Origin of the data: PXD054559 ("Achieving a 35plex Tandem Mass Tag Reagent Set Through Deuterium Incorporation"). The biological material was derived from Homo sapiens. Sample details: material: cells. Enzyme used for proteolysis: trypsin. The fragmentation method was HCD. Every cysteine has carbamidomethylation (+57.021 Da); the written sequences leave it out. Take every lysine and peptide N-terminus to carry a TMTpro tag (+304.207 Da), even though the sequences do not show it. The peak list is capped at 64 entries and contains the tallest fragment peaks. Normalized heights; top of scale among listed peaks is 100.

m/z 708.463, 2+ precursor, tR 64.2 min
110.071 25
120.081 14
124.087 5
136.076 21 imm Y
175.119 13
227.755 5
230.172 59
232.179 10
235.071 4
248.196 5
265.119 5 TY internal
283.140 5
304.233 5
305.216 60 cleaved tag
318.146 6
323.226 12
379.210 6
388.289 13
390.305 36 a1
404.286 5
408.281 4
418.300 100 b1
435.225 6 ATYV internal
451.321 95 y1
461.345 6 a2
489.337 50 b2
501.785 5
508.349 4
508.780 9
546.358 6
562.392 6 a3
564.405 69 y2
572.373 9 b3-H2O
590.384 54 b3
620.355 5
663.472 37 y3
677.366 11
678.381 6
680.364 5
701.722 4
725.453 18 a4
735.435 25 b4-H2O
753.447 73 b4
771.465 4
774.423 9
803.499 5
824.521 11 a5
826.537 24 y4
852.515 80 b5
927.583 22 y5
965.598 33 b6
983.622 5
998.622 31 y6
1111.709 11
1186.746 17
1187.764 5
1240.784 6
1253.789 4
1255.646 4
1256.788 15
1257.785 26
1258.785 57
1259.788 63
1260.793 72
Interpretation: LATYVLK
Probability correct: 99%
Chemical formula: C55[13C]14H116N10[15N]4O16
Monoisotopic mass: 1414.9045 Da
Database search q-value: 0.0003
Organism: Homo sapiens
Stretches of unproven order: none